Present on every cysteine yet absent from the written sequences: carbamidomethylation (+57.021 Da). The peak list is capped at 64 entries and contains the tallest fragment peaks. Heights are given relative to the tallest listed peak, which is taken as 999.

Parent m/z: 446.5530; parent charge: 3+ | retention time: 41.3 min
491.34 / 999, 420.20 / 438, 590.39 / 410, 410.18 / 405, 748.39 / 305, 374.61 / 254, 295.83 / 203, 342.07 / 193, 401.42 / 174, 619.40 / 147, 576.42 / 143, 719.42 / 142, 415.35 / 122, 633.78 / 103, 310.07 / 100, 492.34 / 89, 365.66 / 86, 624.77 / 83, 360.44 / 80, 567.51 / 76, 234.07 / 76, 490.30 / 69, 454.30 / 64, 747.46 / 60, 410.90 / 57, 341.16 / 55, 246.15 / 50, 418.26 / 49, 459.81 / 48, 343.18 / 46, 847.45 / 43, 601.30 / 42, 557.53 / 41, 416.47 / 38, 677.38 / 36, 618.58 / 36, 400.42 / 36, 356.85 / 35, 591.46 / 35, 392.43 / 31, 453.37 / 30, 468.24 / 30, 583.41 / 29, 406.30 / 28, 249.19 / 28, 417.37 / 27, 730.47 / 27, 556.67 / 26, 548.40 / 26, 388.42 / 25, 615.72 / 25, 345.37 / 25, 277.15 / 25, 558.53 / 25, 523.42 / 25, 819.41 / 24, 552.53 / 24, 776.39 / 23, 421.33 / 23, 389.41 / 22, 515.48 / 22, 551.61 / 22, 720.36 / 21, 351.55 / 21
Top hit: AN[+0.9840]RFEEVAWSK, probability 0.98
Modified residues: deamidation on N2
Bonds covered: 7 of 10
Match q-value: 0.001
Precursor neutral mass: 1336.637 Da
Residues the ladder does not order: R3-F4, W9-K11
Explained peaks:
* 295.83 = y5^2
* 310.07 = b5^2
* 365.66 = b6-H2O^2
* 374.61 = b6^2
* 415.35 = b7-H2O^2
* 420.20 = y3
* 421.33 = y3 isotope
* 459.81 = b8^2
* 490.30 = b4
* 491.34 = y4
* 492.34 = y4 isotope
* 576.42 = y9^2
* 590.39 = y5
* 591.46 = y5 isotope
* 619.40 = b5
* 624.77 = y10-H2O^2
* 633.78 = y10^2
* 719.42 = y6
* 720.36 = y6 isotope
* 748.39 = b6
* 847.45 = b7

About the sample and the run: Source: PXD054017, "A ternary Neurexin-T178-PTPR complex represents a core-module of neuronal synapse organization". Organisms in this study: Mus musculus and Rattus norvegicus. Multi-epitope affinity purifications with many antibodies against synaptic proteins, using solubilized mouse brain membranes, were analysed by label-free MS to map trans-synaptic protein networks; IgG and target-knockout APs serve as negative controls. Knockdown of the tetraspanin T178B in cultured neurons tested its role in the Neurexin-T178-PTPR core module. Experimental condition: material: brain membrane fraction; treatment: affinity purification with anti-NLGN3; method: Orbitrap Elite, CID top10. Peptides were produced with trypsin as the protease. Fragment ions were generated by CID. Fragment m/z values are accurate only to about 0.5.